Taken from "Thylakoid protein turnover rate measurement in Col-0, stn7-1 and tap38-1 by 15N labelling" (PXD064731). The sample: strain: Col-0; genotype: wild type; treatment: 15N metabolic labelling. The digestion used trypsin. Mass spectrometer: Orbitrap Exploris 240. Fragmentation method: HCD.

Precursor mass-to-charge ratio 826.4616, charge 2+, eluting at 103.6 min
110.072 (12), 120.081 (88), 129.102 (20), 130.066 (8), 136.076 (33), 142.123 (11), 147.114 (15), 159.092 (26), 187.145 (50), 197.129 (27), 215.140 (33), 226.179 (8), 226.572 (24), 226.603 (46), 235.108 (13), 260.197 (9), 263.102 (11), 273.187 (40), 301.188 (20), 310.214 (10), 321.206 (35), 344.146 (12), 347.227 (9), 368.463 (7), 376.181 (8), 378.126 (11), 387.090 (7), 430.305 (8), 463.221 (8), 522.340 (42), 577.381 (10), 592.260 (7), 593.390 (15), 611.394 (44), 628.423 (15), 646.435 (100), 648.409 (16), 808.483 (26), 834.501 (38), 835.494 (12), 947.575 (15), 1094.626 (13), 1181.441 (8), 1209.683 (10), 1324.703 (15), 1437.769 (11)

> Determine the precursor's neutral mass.
1650.909 Da, from (m/z − 1.00728) × 2.

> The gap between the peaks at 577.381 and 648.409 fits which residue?
The gap comes to 71.028. The residue that fits is alanine (A), residue mass 71.037.

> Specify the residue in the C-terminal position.
K, lysine.

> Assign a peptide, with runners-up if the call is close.
ITLDDFIWAFGILK
Est. probability: 99%

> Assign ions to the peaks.
y1 147.114, y2 260.197, y4 430.305, y5 577.381, y6 648.409, y7 834.501, y8 947.575, y9 1094.626, y10 1209.683, y11 1324.703, y12 1437.769, b2 215.140, y1-H2O 129.102, b2-H2O 197.129, b3-H2O 310.214, a2 187.145, LDD internal 344.146, immonium F 120.081, immonium W 159.092

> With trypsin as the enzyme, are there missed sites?
Zero.

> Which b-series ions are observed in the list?
b2.

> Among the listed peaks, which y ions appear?
y1, y2, y4, y5, y6, y7, y8, y9, y10, y11 and y12.